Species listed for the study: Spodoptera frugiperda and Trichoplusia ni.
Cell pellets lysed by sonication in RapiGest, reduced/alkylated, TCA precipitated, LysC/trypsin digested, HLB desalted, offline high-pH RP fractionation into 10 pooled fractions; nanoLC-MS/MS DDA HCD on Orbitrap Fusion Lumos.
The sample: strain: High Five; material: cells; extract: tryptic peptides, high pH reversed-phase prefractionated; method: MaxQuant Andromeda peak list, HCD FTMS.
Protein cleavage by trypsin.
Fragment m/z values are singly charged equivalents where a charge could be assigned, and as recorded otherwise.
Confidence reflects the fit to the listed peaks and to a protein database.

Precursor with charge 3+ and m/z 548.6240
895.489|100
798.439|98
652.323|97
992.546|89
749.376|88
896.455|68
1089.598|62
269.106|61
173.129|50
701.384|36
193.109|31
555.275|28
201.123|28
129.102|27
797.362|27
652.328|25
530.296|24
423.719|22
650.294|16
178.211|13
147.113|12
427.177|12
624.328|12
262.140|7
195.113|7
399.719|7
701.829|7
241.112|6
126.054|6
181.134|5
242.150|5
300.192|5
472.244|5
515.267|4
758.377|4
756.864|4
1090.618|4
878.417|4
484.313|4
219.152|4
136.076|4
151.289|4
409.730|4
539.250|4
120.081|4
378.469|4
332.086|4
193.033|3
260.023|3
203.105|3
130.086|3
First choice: HMSAKPPPPPQTLDK 0.99
Mass error: +0.0 ppm
Matched intensity: 70%
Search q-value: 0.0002
Measured neutral mass: 1642.850 Da
Residues the ladder does not order: H1-M2, S3-A4, P10-L13
Peaks accounted for:
895.489|100 y(8)
798.439|98 y(7)
652.323|97 b(6)
992.546|89 y(9)
749.376|88 b(7)
896.455|68 ?
1089.598|62 y(10)
269.106|61 b(2)
173.129|50 ?
701.384|36 y(6)
193.109|31 ?
555.275|28 b(5)
201.123|28 ?
129.102|27 y(1)-H2O
797.362|27 ?
652.328|25 internal-PPQTLD
530.296|24 ?
423.719|22 b(8)++
650.294|16 ?
178.211|13 ?
147.113|12 y(1)
427.177|12 b(4)
624.328|12 a(6)
262.140|7 y(2)
195.113|7 internal-PP
399.719|7 y(7)++
701.829|7 ?
241.112|6 a(2)
126.054|6 ?
181.134|5 ?
242.150|5 ?
300.192|5 ?
472.244|5 b(9)++
515.267|4 ?
758.377|4 ?
756.864|4 ?
1090.618|4 ?
878.417|4 ?
484.313|4 ?
219.152|4 ?
136.076|4 ?
151.289|4 ?
409.730|4 ?
539.250|4 ?
120.081|4 ?
378.469|4 ?
332.086|4 ?
193.033|3 ?
260.023|3 ?
203.105|3 ?
130.086|3 y(1)-NH3